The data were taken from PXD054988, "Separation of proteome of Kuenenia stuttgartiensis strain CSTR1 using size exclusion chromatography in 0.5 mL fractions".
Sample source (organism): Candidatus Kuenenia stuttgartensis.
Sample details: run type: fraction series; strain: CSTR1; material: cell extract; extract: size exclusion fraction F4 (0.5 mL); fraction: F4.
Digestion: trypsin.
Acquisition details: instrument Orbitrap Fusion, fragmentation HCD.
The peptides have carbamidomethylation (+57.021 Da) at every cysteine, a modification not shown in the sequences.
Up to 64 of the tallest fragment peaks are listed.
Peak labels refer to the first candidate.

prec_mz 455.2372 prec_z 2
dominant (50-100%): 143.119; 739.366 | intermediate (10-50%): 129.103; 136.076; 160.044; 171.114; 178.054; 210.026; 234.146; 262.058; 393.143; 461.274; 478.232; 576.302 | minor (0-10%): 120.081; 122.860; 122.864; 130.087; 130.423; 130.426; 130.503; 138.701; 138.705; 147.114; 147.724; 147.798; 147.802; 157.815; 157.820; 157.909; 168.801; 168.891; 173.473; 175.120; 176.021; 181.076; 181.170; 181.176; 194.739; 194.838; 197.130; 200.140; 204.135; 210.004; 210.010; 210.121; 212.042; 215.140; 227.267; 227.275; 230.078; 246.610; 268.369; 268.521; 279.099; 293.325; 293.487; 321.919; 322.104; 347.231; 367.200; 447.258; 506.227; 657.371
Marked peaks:
| m/z | ion |
|---|---|
| 147.114 | y1 |
| 234.146 | y2 |
| 347.231 | y3 |
| 461.274 | y4 |
| 576.302 | y5 |
| 739.366 | y6 |
| 171.114 | b2 |
| 129.103 | y1-H2O |
| 130.087 | y1-NH3 |
| 143.119 | a2 |
| 230.078 | internal DN |
| 279.099 | internal YD |
| 393.143 | internal YDN |
| 506.227 | internal YDNI |
| 136.076 | imm. Y |
Proposed sequence: AVYDNISK
ID confidence: 0.99
Elemental formula: C40H64N10O14 | Theoretical neutral mass: 908.4603 Da | Backbone bonds with an ion: 6 of 7 | Protein match: Pyruvate:ferredoxin (Flavodoxin) oxidoreductase (nifJ, Q1Q552) | Location: 384-391 | Protein's organism: Kuenenia stuttgartiensis | Order not shown by the fragments: A1-V2